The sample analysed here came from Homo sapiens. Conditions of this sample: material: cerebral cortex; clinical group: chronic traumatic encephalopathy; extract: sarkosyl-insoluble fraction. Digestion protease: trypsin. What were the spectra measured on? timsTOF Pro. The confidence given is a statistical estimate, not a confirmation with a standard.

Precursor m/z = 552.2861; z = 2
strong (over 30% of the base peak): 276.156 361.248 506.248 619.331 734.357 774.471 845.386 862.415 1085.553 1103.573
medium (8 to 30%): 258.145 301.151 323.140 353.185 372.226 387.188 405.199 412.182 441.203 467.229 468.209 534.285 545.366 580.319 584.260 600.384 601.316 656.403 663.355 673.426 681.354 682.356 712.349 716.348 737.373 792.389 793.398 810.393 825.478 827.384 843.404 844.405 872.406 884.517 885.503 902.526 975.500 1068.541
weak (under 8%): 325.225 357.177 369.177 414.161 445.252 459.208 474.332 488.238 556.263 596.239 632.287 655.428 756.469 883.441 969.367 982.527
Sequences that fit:
#1 QLQDLTEEK - confident, 99%
Chemical formula: C46H78N12O19
Theoretical neutral mass: 1102.5506 Da
Precursor mass error: +6.4 ppm
Matched intensity: 48%
Bond coverage: 7 of 8
Protein: ERC protein 2 (ERC2, O15083)
Position in protein: 512-520
Protein's organism: Homo sapiens
Residues the ladder does not order: E8-K9
Assigned peaks: 862.415 [y7], 734.357 [y6], 845.386 [y7-NH3], 506.248 [y4], 619.331 [y5], 276.156 [y2], 387.188 [y3-H2O], 468.209 [b4-NH3], 467.229 [b4-H2O], 810.393 [b7-H2O], 844.405 [y7-H2O], 258.145 [y2-H2O], 975.500 [y8], 405.199 [y3], 353.185 [b3-NH3], 601.316 [y5-H2O], 716.348 [y6-H2O], 681.354 [b6-H2O], 459.208 [int DLTE], 488.238 [y4-H2O], 357.177 [int LQD]